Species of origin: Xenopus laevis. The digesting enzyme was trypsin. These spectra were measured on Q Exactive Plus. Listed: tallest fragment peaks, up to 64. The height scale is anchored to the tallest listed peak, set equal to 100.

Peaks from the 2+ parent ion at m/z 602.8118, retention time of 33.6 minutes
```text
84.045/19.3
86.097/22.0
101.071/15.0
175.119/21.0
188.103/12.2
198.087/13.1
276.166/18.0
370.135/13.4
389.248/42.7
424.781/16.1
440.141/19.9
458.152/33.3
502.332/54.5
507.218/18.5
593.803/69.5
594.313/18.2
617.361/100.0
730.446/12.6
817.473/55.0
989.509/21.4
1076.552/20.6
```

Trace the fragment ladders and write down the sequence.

Since the precursor at m/z 602.8118 has charge 2+, its neutral mass is 1203.609 Da.

y-ion series, C-terminus onward, starting at 19.018 (water plus a proton):
y1 175.119: +156.101 = R
y2 276.166: +101.047 = T
y3 389.248: +113.082 = L/I
y4 502.332: +113.084 = L/I
y5 617.361: +115.029 = D
y6 730.446: +113.085 = L/I
y7 817.473: +87.027 = S
y9 989.509: +172.036 = possibly D + G
y10 1076.552: +87.043 = S
From the last y ion to the intact peptide (MH+): 128.06 = Q

Reading, N- to C-terminus: QS<gap 172.036>SLDLLTR (unresolved stretches are given as masses). L = Leu or Ile.

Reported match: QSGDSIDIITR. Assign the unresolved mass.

172.036: GD, 172.048 by calculation
The peptide's calculated mass is 1203.610 Da.

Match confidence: secure
Annotation: 84.045 = Q-NH3 immonium; 86.097 = L/I immonium; 101.071 = a1; 175.119 = y1; 188.103 = a2; 198.087 = b2-H2O; 276.166 = y2; 370.135 = b4-H2O; 389.248 = y3; 458.152 = b5-NH3; 502.332 = y4; 593.803 = parent-H2O(2+); 617.361 = y5; 730.446 = y6; 817.473 = y7; 989.509 = y9; 1076.552 = y10